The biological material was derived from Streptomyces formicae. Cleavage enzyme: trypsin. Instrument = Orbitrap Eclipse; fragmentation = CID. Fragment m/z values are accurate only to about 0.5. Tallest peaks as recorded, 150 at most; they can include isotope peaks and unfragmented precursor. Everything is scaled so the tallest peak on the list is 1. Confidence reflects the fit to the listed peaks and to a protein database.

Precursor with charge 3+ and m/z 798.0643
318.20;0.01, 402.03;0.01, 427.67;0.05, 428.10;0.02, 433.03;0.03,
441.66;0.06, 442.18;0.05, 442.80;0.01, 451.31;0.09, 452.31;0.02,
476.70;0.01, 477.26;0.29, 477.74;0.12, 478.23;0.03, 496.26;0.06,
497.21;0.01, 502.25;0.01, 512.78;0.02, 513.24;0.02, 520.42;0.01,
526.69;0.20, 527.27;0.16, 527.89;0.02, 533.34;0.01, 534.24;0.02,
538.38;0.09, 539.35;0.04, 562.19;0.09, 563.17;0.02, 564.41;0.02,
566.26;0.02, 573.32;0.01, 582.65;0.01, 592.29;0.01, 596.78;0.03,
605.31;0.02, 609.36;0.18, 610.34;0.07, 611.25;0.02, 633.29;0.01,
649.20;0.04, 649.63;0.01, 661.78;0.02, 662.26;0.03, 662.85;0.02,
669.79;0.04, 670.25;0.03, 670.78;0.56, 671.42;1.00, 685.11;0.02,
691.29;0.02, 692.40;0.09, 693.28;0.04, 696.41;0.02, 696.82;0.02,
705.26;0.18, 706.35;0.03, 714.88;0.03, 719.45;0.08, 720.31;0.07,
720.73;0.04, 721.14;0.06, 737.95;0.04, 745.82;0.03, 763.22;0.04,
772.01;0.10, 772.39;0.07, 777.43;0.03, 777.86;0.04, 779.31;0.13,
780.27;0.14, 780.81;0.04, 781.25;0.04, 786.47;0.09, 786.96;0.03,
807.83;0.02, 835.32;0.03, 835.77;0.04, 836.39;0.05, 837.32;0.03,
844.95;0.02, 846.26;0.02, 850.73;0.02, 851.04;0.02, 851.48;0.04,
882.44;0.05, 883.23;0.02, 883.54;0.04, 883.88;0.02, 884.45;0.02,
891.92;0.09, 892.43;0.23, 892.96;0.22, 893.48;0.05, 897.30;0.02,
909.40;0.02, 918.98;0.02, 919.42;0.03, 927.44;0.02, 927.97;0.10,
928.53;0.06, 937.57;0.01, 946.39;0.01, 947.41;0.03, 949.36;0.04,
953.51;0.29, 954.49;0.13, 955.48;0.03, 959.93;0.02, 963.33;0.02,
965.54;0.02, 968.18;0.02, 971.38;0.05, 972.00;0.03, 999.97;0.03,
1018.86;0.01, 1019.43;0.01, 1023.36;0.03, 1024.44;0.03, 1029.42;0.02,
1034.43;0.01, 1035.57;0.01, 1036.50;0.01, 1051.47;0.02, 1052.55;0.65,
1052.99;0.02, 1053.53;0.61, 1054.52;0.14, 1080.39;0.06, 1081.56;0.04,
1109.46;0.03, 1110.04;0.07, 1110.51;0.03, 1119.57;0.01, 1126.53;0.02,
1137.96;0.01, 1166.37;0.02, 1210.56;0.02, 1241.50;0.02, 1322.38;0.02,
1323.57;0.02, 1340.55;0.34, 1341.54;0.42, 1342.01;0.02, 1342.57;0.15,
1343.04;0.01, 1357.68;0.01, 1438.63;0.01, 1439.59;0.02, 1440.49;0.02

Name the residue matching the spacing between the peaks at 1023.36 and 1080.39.
Spacing 57.03 -> glycine (G), residue mass 57.02.

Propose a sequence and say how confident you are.
[TMTpro]-LDWYAVPYGDESPVTGYR
How sure: high

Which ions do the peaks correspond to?
b5++ 477.26; y4 496.26; y4 iso1 497.21; y12++ 670.78; y6 692.40; y6 iso1 693.28; b3 719.45; y7 779.31; b4 882.44; b5 953.51; b5 iso1 954.49; y9 1023.36; b6 1052.55; y10 1080.39; y10 iso1 1081.56; y12 1340.55

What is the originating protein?
Ring canal kelch-like protein (KY5_0169, A0A291Q108), residues 366 to 383.

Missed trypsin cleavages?
None present.